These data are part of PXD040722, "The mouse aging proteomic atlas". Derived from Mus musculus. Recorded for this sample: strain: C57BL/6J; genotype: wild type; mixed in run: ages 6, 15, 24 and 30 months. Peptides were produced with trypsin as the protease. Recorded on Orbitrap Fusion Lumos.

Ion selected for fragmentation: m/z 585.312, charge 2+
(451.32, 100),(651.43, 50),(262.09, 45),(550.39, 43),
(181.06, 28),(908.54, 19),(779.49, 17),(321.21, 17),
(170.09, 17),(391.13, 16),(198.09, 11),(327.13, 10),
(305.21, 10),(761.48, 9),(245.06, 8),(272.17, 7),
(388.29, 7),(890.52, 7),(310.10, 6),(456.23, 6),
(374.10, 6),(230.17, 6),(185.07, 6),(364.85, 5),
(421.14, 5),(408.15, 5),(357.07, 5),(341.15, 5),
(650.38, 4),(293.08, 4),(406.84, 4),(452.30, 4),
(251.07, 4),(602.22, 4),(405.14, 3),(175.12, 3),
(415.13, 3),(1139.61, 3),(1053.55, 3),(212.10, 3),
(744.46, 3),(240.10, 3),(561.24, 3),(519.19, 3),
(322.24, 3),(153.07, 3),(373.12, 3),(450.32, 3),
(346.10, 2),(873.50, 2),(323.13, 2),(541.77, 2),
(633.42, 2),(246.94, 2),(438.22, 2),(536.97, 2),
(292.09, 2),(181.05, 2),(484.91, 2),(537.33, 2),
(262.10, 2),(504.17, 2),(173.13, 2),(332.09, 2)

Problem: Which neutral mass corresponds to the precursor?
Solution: The m/z less the proton mass (1.00728), all multiplied by 2, is 1168.609 Da.

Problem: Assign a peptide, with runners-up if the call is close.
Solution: {"NM(ox)EQTVK(tmtpro)": 0.99}

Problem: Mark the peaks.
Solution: 451.32 = y1+ +K(tmtpro), 550.39 = y2+ +V, 651.43 = y3+ +T, 779.49 = y4+ +Q, 908.54 = y5+ +E, 262.09 = b2+ +NM(ox), 391.13 = b3+ +E, 519.19 = b4+ +Q, 633.42 = y3-H2O+, 761.48 = y4-H2O+, 890.52 = y5-H2O+, 198.09 = b2-CH4SO+, 245.06 = b2-NH3+, 327.13 = b3-CH4SO+, 373.12 = b3-H2O+, 374.10 = b3-NH3+, 602.22 = b5-H2O+, 405.14 = internal M(ox)EQ, 305.21 = intact tag

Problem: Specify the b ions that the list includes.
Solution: b2, b3 and b4.